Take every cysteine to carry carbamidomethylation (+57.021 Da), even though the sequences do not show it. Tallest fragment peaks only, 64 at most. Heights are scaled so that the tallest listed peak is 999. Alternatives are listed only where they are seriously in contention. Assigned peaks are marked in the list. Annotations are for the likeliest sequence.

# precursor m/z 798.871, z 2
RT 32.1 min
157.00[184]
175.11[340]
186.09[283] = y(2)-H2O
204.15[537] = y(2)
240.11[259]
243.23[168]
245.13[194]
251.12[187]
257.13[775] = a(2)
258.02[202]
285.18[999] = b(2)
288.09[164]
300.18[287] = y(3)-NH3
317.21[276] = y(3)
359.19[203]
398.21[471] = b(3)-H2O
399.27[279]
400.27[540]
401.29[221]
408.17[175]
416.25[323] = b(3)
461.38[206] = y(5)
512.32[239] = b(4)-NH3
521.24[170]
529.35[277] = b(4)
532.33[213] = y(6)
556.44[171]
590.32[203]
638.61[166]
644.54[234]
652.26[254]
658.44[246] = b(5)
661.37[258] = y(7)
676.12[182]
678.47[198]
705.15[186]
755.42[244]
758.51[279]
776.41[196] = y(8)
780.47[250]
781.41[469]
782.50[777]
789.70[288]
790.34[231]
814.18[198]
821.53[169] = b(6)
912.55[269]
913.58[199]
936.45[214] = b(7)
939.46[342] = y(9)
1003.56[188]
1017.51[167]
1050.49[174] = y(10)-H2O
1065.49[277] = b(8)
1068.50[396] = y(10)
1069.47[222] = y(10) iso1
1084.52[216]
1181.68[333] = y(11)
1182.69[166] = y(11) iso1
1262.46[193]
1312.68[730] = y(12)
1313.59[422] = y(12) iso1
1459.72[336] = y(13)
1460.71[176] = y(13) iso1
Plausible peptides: {"HFMIEYDEAGSIGK": "99%"}
Modifications: none | Formula: C71H105N17O23S | Monoisotopic mass: 1595.7290 Da | Measured neutral mass: 1595.727 Da | Order not shown by the fragments: G10-S11, G13-K14

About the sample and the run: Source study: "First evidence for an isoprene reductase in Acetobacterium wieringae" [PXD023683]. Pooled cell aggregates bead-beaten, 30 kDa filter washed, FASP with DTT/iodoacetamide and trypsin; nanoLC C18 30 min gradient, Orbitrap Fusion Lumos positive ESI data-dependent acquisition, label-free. The sample: organism: enrichment culture (Acetobacterium wieringae and Comamonas sp.); material: cells; medium: H2/bicarbonate minimal medium; treatment: isoprene; time: 10 days. Proteins were digested with trypsin. Instrument = Orbitrap Fusion Lumos; fragmentation = HCD. The fragment scans are low resolution (about ±0.5 m/z).